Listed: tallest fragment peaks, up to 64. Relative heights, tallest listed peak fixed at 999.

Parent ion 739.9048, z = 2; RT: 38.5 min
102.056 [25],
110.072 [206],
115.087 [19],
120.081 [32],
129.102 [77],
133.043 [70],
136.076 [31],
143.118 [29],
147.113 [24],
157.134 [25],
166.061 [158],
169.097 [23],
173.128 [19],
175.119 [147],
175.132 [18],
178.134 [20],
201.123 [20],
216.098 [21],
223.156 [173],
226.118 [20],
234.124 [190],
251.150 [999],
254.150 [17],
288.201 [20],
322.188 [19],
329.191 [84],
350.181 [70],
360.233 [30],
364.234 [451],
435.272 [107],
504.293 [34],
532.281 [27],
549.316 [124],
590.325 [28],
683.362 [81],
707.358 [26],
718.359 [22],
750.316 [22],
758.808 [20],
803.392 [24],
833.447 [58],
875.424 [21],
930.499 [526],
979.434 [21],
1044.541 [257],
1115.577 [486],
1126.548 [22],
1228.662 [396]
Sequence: LHIANPSGVGSGTLR [0.99]
Modifications: none
Chemical formula: C63H107N21O20
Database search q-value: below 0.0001
Source protein: P/Homo B domain-containing protein (MXAN_2851, Q1D8G1)
Protein's organism: Myxococcus xanthus
Measured neutral mass: 1477.795 Da
Fragment ions:
102.056 [25] <?>,
110.072 [206] <imm. H>,
115.087 [19] <?>,
120.081 [32] <?>,
129.102 [77] <?>,
133.043 [70] <?>,
136.076 [31] <?>,
143.118 [29] <?>,
147.113 [24] <?>,
157.134 [25] <?>,
166.061 [158] <?>,
169.097 [23] <?>,
173.128 [19] <?>,
175.119 [147] <y1>,
175.132 [18] <?>,
178.134 [20] <?>,
201.123 [20] <?>,
216.098 [21] <?>,
223.156 [173] <a2>,
226.118 [20] <?>,
234.124 [190] <?>,
251.150 [999] <b2>,
254.150 [17] <?>,
288.201 [20] <y2>,
322.188 [19] <HIA internal>,
329.191 [84] <?>,
350.181 [70] <?>,
360.233 [30] <?>,
364.234 [451] <b3>,
435.272 [107] <b4>,
504.293 [34] <?>,
532.281 [27] <?>,
549.316 [124] <b5>,
590.325 [28] <y6>,
683.362 [81] <y14++>,
707.358 [26] <?>,
718.359 [22] <?>,
750.316 [22] <?>,
758.808 [20] <?>,
803.392 [24] <?>,
833.447 [58] <y9>,
875.424 [21] <?>,
930.499 [526] <y10>,
979.434 [21] <?>,
1044.541 [257] <y11>,
1115.577 [486] <y12>,
1126.548 [22] <?>,
1228.662 [396] <y13>

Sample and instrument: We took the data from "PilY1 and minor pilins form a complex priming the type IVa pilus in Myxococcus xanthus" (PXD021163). The sample was prepared from Myxococcus xanthus DK 1622. The sample: strain: DK1622 derivative. The proteins underwent trypsin digestion. What were the spectra measured on? Q Exactive.